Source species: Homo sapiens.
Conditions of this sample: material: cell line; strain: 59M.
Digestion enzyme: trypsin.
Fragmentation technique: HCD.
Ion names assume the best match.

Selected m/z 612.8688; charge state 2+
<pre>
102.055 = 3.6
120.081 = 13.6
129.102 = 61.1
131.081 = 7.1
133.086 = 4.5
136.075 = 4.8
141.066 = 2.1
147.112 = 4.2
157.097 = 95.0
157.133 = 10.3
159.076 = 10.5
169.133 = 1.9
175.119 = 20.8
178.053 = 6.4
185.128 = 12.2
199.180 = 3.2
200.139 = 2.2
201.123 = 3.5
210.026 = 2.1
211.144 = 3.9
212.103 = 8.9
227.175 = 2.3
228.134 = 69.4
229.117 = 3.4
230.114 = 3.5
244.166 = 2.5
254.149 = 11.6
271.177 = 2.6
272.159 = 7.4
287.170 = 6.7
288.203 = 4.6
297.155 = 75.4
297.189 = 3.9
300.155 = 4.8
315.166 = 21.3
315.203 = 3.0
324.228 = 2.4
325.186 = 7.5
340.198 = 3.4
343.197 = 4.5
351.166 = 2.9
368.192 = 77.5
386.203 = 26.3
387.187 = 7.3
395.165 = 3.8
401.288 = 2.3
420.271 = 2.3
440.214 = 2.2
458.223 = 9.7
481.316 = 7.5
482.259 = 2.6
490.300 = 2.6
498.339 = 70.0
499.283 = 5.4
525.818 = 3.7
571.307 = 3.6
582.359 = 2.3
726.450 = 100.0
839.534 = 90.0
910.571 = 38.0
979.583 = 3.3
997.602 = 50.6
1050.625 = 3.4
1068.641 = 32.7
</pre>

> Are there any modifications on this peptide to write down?
Yes, this peptide has carbamylation on the N-terminus.

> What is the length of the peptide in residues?
Its length is 11 residues.

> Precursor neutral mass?
Subtract 1.00728 from the m/z and multiply the result by 2: 1223.723 Da.

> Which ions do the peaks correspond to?
a1 = 129.102 | internal AS-28 = 131.081 | internal AS-18 = 141.066 | b1 = 157.097 | internal AL-28 = 157.133 | internal AS = 159.076 | y1 = 175.119 | internal AL = 185.128 | internal LL-28 = 199.180 | a2 = 200.139 | internal LD-28 = 201.123 | internal LP = 211.144 | internal ASA-18 = 212.103 | internal LL = 227.175 | b2 = 228.134 | internal LD = 229.117 | internal ASA = 230.114 | internal SAL-18 = 254.149 | y2-17 = 271.177 | internal SAL = 272.159 | a3 = 287.170 | y2 = 288.203 | b3-18 = 297.155 | internal ALD = 300.155 | b3 = 315.166 | internal LPL = 324.228 | internal ASAL = 343.197 | b4-18 = 368.192 | b4 = 386.203 | internal SALD = 387.187 | y3 = 401.288 | y7(2+) = 420.271 | y4-17 = 481.316 | y9-18(2+) = 490.300 | y4 = 498.339 | b5 = 499.283 | y10-18(2+) = 525.818 | y6 = 726.450 | y7 = 839.534 | y8 = 910.571 | y9-18 = 979.583 | y9 = 997.602 | b10 = 1050.625 | y10 = 1068.641

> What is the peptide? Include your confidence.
{"[Carbamyl]-LASALDLPLLR": "99%"}

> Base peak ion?
m/z 726.450 is y6: the last 6 residues (DLPLLR), charge 1+.

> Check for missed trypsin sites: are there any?
There are none.

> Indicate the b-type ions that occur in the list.
b1, b2, b3, b4, b5 and b10.

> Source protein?
WASH complex subunit 5 (WASHC5, Q12768), residues 589 to 599.